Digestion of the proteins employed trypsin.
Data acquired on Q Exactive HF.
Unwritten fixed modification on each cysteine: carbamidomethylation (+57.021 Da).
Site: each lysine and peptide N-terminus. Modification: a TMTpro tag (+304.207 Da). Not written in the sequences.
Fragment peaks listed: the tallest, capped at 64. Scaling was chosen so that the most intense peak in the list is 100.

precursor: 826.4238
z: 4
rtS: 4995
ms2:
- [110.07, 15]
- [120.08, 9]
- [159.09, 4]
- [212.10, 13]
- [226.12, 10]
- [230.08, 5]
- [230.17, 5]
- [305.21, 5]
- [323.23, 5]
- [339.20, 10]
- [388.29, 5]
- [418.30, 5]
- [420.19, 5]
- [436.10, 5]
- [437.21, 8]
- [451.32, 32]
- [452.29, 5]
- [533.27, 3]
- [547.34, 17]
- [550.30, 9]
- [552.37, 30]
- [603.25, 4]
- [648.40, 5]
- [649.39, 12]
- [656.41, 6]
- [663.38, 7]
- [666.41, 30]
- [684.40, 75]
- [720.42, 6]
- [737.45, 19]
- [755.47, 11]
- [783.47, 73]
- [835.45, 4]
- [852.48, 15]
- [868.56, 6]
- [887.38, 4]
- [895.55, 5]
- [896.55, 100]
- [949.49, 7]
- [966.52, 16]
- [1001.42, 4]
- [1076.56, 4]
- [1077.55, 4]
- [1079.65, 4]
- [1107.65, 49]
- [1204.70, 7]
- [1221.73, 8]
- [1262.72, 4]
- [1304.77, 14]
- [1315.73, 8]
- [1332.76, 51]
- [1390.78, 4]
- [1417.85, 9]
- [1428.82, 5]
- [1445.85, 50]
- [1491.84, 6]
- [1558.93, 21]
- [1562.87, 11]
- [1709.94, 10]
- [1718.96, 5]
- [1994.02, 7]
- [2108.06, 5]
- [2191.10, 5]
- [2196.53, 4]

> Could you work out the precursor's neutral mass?
3301.666 Da. Working: subtract the proton mass 1.00728 from the m/z, then multiply by 4.

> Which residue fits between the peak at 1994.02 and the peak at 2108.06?
gap=114.04; residue=asparagine (N); residue mass=114.04

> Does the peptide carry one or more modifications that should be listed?
Modifications to report: none.

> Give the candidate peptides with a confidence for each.
1. LEHVLPNPQLLCCDNTQNDANTK - 99%

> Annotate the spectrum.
{"y_1": 451.32, "y_2": 552.37, "y_3": 666.41, "y_4": 737.45, "y_5": 852.48, "y_6": 966.52, "b_1": 418.30, "b_2": 547.34, "b_3": 684.40, "b_4": 783.47, "b_5": 896.55, "b_7": 1107.65, "b_8": 1204.70, "b_9": 1332.76, "b_10": 1445.85, "b_11": 1558.93, "b_12": 1718.96, "b_14": 1994.02, "b_15": 2108.06, "y_3-H2O": 648.40, "y_3-NH3": 649.39, "y_4-NH3": 720.42, "y_5-NH3": 835.45, "y_6-NH3": 949.49, "y_7-H2O": 1076.56, "y_7-NH3": 1077.55, "b_9-NH3": 1315.73, "b_10-NH3": 1428.82, "b_16-H2O": 2191.10, "a_3": 656.41, "a_4": 755.47, "a_5": 868.56, "a_7": 1079.65, "a_9": 1304.77, "a_10": 1417.85, "int PN": 212.10, "int PQ": 226.12, "int DN": 230.08, "int PQL": 339.20, "int CCD": 436.10, "int PNPQ": 437.21, "int PQLL": 452.29, "int PNPQL": 550.30, "int PNPQLL": 663.38, "imm H": 110.07, "intact tag": 305.21}